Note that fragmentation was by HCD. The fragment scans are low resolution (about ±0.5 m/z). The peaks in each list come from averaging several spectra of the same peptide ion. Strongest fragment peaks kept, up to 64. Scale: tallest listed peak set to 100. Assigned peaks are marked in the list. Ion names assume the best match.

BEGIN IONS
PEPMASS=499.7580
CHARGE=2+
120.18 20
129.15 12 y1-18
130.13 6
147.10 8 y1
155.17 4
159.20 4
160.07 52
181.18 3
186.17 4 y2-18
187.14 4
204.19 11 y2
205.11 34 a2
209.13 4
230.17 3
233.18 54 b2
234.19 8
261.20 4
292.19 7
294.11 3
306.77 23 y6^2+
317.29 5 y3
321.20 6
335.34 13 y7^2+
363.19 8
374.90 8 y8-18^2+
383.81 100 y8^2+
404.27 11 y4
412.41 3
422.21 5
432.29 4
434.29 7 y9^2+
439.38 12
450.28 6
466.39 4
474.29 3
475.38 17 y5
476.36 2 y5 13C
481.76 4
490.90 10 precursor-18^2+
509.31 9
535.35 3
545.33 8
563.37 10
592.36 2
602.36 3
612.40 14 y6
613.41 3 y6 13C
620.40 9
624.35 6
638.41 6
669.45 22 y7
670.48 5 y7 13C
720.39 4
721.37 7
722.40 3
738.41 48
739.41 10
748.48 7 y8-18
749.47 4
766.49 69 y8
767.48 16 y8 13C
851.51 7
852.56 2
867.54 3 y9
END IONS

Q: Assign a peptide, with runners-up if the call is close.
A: MTPGHASLGK
Match confidence: very strong, 99%

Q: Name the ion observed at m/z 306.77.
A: You are looking at y6^2+ at m/z 306.77, which corresponds to the last 6 residues (HASLGK), charge 2+.

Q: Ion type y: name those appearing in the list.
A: y1, y2, y3, y4, y5, y6, y7, y8 and y9.